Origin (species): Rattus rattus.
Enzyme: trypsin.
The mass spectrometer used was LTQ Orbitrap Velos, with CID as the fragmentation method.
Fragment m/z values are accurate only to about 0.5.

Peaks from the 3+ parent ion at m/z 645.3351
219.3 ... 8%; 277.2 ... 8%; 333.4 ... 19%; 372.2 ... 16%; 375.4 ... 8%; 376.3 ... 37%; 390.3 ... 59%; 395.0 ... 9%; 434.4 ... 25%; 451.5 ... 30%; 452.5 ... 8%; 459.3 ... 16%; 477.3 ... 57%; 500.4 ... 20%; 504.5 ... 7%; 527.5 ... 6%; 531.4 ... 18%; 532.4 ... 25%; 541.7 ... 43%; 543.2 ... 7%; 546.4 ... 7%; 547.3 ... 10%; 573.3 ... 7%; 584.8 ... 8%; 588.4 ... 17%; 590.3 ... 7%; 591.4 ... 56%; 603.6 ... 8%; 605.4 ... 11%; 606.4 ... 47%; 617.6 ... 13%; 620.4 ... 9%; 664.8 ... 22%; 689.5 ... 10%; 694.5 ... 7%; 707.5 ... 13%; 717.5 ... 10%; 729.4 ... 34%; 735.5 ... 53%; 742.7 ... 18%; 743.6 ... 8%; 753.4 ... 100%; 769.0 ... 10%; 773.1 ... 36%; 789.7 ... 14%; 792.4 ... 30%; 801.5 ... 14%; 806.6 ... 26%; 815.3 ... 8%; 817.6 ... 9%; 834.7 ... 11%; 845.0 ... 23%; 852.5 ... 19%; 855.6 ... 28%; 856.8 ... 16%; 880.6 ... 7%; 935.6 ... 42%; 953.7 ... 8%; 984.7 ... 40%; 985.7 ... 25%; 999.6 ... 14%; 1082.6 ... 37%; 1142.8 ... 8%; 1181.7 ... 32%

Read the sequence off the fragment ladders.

With a charge of 3+, the precursor at m/z 645.3351 amounts to 1932.983 Da as a neutral molecule.

From the C-terminus, the y series, with water plus one proton (19.018) as its origin:
y? 333.4: +314.4 = a gap that may be Q + W (this step gives no order)
y? 390.3: +56.9 = G
y? 477.3: +87.0 = S
y? 606.4: +129.1 = E
y? 753.4: +147.0 = F
y? 852.5: +99.1 = V
y? 999.6: +147.1 = F
From the final y ion to the full peptide (MH+): 934.4 = a gap, not read here

Beginning at a proton (1.007), read the b ions from the N-terminus:
b1 376.3: +375.3 = A with the terminal +304.21
b3 620.4: +244.1 = a gap that may be D + E, or F + P, or L/I + M, or M(+15.99) + P (this step gives no order)
b4 707.5: +87.1 = S
b5 806.6: +99.1 = V
b6 935.6: +129.0 = E
b7 1082.6: +147.0 = F
b8 1181.7: +99.1 = V

Together the steps give [iTRAQ8plex]-A{244.1}SVEFVFESG{314.4}, with each open stretch written as its mass.

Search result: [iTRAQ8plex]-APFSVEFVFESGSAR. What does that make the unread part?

- PF: calculated 244.121, observed 244.1
- SAR: calculated 314.170, observed 314.4
Peptide mass: 1932.989 Da (calculated).

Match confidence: high, 99%
Peak identities:
753.4,y7
390.3,y4
477.3,y5
591.4,b8(2+)
606.4,y6
541.7,b7(2+)
935.6,b6
376.3,b1
1082.6,b7
773.1,b11(2+)
729.4,b10(2+)
1181.7,b8
806.6,b5
845.0,b13(2+)
664.8,b9(2+)
500.4,y9(2+)
333.4,y3
852.5,y8
588.4,y6-H2O
459.3,y5-H2O
372.2,y4-H2O
801.5,b12(2+)
999.6,y9
707.5,b4
605.4,y11-H2O(2+)
689.5,b4-H2O
620.4,b3
880.6,b14(2+)